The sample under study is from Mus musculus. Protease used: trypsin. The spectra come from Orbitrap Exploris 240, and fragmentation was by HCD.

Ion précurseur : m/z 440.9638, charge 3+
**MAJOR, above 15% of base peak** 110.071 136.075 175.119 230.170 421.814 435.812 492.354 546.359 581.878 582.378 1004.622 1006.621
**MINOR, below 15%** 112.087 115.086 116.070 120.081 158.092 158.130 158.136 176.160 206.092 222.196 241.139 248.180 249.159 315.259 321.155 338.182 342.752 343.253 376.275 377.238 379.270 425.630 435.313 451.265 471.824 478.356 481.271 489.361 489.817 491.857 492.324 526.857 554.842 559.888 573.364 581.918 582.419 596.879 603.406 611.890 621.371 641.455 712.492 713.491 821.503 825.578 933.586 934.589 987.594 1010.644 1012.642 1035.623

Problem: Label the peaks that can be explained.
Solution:
112.087	immonium R-NH3
136.075	immonium Y
158.092	y(1)-NH3
175.119	y(1)
230.170	intact tag
315.259	a(1)
321.155	y(2)-NH3
338.182	y(2)
343.253	b(1)
379.270	b(3)^2+
435.812	b(4)^2+
451.265	y(3)
489.817	y(6)^2+
492.354	b(5)^2+
621.371	y(5)
641.455	internal K[TMT6plex]GIL

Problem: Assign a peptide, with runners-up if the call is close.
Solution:
- [TMT6plex]-IK[TMT6plex]GILYR, probability 0.99

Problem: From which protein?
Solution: ATP synthase F(1) complex subunit gamma, mitochondrial (Atp5f1c, Q91VR2), residues 137 to 143.

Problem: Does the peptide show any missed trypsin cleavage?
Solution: 1; cleavage was missed after K2.

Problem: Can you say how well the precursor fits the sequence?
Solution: Taking 440.9638 as the calculated m/z, the error equals +0.1 ppm.

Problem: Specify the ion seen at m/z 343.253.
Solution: m/z 343.253 is labelled b(1), which refers to the first residue (I), charge 1+.